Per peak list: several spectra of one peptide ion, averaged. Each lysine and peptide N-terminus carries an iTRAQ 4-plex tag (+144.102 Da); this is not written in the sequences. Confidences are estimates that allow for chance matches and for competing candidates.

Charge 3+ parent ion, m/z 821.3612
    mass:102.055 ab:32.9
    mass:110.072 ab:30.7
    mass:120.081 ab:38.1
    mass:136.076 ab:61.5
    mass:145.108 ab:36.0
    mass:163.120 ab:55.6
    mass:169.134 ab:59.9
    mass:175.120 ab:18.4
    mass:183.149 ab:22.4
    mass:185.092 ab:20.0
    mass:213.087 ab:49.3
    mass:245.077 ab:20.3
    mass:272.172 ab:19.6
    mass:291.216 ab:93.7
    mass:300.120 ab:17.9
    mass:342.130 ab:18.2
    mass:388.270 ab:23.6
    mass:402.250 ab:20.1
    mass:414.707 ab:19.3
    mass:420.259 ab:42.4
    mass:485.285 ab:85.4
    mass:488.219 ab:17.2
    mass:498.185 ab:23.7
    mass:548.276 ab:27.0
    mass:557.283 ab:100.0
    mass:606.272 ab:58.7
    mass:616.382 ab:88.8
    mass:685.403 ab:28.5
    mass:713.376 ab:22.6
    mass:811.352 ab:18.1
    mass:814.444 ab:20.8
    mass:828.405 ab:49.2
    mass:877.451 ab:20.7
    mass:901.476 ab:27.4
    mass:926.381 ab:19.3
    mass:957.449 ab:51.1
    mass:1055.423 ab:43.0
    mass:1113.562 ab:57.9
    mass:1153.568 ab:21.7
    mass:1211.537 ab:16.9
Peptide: ASLS[+79.9663]PMDEPVPDSES[+79.9663]PVEK (confidence 95%)
Elemental formula: C93[13C]6H162N22[15N]2O42P2S | Share of listed intensity explained: 72% | Cleavages seen: 7 of 18 | Taxon: Mus musculus
Peak annotations:
102.06: imm. E
145.11: tag ion
185.09: PD-28 internal
213.09: PD internal
245.08: DE internal
291.22: y1
300.12: PDS internal
342.13: DEP internal
388.27: a3
402.25: y2-18
420.26: y2
485.29: b4-98
557.28: y9-98^2+
606.27: y9^2+
616.38: y4
685.40: y5-98
713.38: b6-98
811.35: b6
814.44: y6-98
828.41: b7-98
901.48: y7-98
926.38: b7
957.45: b8-98
1055.42: b8
1113.56: y9-98
1153.57: b10-98
1211.54: y9

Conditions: Taxonomy: Mus musculus. The fragments were produced by HCD.